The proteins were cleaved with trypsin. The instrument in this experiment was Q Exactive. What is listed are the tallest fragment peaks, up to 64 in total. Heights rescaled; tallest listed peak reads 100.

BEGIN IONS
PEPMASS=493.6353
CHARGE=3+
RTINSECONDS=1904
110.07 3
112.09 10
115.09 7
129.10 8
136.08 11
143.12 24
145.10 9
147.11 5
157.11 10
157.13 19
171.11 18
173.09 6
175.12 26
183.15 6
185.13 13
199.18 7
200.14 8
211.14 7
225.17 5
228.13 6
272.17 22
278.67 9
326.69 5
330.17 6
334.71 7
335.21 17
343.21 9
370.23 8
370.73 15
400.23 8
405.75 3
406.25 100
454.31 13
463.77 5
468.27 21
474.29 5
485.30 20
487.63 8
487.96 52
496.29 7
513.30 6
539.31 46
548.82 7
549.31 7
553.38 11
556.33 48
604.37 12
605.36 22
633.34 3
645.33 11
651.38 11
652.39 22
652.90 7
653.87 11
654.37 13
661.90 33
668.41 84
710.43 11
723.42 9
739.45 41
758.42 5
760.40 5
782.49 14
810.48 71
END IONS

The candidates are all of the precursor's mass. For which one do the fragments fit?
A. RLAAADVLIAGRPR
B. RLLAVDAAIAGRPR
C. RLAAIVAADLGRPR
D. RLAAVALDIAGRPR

B. In terms of matched b and y ions, the counts are 13 for A, 22 for B, 7 for C and 12 for D.

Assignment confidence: 99%
Peak annotations: y1 +R 175.12; y2 +P 272.17; y4 +GR 485.30; y5 +A 556.33; y5++ 278.67; y6++ +I 335.21; y7++ +A 370.73; y8++ +A 406.25; y9++ +D 463.77; y11++ +AV 548.82; y12++ +L 605.36; y13++ +L 661.90; b4 454.31; b5 +V 553.38; b6 +D 668.41; b6++ 334.71; b7 +A 739.45; b7++ 370.23; b8 +A 810.48; b8++ 405.75; b12++ 604.37; b13++ +P 652.90; y1-H2O 157.11; y4-NH3 468.27; y5-NH3 539.31; y6-NH3 652.39; y6-NH3++ 326.69; y7-NH3 723.42; b6-NH3 651.38; a8 782.49; precursor-H2O+++ 487.63; precursor-NH3+++ 487.96; internal AV-CO 143.12; internal LA-CO 157.13; internal AV 171.11; internal LA 185.13; Imm-R-NH3 112.09